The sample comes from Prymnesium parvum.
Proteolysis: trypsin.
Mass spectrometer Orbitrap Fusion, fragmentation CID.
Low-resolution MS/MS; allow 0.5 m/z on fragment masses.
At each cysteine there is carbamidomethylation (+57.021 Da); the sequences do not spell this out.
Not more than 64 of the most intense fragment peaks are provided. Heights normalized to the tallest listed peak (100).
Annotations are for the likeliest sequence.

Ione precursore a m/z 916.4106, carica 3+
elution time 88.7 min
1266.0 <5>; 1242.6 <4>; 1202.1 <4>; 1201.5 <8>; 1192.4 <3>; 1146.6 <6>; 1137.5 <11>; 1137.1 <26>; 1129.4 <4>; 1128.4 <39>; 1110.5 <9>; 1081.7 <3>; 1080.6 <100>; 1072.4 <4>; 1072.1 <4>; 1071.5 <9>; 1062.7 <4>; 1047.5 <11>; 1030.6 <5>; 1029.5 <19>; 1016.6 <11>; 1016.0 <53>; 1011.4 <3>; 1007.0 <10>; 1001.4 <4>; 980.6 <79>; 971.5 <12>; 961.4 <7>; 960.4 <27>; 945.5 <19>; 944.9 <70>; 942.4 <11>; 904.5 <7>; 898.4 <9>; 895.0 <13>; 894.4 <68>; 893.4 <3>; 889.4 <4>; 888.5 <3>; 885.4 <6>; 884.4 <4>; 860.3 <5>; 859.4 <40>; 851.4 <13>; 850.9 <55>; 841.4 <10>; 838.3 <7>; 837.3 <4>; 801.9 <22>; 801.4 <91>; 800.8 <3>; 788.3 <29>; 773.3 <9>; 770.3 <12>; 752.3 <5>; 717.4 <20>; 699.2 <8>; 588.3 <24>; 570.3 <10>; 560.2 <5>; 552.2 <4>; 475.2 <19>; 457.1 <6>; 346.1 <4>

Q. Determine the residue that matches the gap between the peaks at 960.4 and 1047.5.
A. The separation is 87.1, consistent with serine (S) at residue mass 87.0.

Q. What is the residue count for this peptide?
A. Residues: 25.

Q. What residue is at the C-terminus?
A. Arginine [R].

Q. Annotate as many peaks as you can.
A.
m/z 346.1: b3
m/z 457.1: b4-H2O
m/z 475.2: b4
m/z 570.3: b5-H2O
m/z 588.3: b5
m/z 699.2: b6-H2O
m/z 717.4: b6
m/z 770.3: b7-H2O
m/z 773.3: y7
m/z 788.3: b7
m/z 801.4: y14^2
m/z 841.4: b8-H2O
m/z 850.9: y15^2
m/z 859.4: b8
m/z 860.3: b8 iso1
m/z 885.4: y16-H2O^2
m/z 888.5: y8
m/z 894.4: y16^2
m/z 942.4: b9-H2O
m/z 944.9: y17^2
m/z 960.4: b9
m/z 961.4: b9 iso1
m/z 971.5: y18-H2O^2
m/z 980.6: y18^2
m/z 1007.0: y19-H2O^2
m/z 1016.0: y19^2
m/z 1029.5: b10-H2O
m/z 1030.6: b10-H2O iso1
m/z 1047.5: b10
m/z 1071.5: y20-H2O^2
m/z 1080.6: y20^2
m/z 1137.5: y21^2
m/z 1146.6: b11
m/z 1201.5: y22^2
m/z 1242.6: b23-H2O^2
m/z 1266.0: y23^2

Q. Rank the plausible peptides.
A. TDEEIEAATSVPMSELRDPEADDAR
Reliability: 99%

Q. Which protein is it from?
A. Cytochrome b-c1 complex subunit Rieske, mitochondrial (AB1Y20_000785, A0AB34KBF1), residues 137 to 161.

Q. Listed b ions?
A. b3, b4, b5, b6, b7, b8, b9, b10 and b11.

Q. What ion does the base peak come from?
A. Peak at m/z 1080.6, assigned y20^2: the last 20 residues (EAATSVPMSELRDPEADDAR), charge 2+.

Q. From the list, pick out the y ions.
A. y7, y8, y14, y15, y16, y17, y18, y19, y20, y21, y22 and y23.